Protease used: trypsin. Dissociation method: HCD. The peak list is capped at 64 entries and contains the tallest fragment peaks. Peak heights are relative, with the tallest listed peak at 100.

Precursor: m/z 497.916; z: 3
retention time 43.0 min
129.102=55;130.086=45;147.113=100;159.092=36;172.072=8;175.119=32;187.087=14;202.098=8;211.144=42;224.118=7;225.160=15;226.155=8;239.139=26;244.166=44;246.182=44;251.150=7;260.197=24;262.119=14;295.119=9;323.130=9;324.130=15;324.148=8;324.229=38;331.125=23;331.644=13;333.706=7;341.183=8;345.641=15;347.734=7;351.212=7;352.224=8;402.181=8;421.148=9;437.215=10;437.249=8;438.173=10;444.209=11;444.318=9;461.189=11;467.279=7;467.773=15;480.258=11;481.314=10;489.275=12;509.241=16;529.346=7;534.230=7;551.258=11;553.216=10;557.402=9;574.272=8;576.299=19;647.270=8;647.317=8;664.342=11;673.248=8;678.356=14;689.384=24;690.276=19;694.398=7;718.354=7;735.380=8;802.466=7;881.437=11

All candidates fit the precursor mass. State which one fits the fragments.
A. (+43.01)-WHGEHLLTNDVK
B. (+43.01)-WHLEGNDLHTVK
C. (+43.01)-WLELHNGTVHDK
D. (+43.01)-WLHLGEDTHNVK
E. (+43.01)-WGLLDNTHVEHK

Option A. b and y ions matched in the spectrum: 9 for A, 2 for B, 1 for C, 2 for D and 1 for E.

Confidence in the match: near certain
Fragment annotation: y1-H2O at 129.10 | y1-NH3 at 130.09 | y1 at 147.11 | imm(W) at 159.09 | a1 at 202.10 | y2 at 246.18 | HGE internal at 324.13 | TND internal at 331.13 | b5++ at 345.64 | b6++ at 402.18 | GEHL internal at 437.22 | LTND internal at 444.21 | HGEH internal at 461.19 | b4 at 553.22 | y5 at 576.30 | y6 at 689.38 | b5 at 690.28 | y7 at 802.47